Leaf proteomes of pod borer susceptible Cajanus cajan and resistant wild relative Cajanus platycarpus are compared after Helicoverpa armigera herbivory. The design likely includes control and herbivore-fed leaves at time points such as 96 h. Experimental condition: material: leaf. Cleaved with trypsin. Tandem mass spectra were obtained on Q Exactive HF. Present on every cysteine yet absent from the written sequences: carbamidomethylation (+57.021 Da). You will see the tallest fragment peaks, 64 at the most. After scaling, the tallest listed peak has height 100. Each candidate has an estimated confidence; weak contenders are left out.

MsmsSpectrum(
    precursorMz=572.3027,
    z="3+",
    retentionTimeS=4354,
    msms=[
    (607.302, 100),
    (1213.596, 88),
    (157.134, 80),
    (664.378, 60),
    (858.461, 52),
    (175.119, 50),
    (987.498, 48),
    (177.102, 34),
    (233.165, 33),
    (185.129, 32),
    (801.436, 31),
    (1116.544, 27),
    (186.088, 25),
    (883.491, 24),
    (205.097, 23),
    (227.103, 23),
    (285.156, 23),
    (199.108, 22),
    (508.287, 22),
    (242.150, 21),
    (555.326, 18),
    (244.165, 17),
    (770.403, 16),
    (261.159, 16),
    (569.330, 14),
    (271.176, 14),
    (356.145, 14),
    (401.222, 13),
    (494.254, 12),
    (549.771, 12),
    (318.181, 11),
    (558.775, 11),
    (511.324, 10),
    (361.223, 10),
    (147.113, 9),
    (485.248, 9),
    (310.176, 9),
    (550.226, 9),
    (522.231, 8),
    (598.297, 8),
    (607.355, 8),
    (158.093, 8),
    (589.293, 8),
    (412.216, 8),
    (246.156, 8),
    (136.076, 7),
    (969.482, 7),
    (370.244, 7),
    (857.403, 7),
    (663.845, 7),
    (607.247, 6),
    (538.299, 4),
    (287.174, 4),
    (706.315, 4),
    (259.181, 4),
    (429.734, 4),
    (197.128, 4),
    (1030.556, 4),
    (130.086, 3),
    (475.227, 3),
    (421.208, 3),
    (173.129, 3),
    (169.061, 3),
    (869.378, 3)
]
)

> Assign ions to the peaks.
y11++ = 607.30; y11+ = 1213.60; a2+ = 157.13; y6+ = 664.38; y8+ = 858.46; y1+ = 175.12; y9+ = 987.50; internal-GF-CO = 177.10; internal-FL-CO = 233.17; b2+ = 185.13; y7+ = 801.44; y10+ = 1116.54; internal-GF = 205.10; internal-PE = 227.10; internal-PE-CO = 199.11; y4+ = 508.29; b3+ = 242.15; internal-FL = 261.16; internal-PEE = 356.15; y7++ = 401.22; y9++ = 494.25; y10-H2O++ = 549.77; internal-LGF = 318.18; y10++ = 558.78; y9-H2O++ = 485.25; internal-PEEGH = 550.23; y11-H2O++ = 598.30; y5+ = 607.36; y1-NH3+ = 158.09; y2+ = 246.16; imm. Y = 136.08; y9-H2O+ = 969.48; y12++ = 663.85; internal-PEEGHG = 607.25; y8++ = 429.73

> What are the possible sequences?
{"ALGFLPEEGHGVYVAR": "confident"}

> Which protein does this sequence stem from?
Pro-apoptotic serine protease NMA111 (KK1_020135, A0A151U9E2), residues 937 to 952.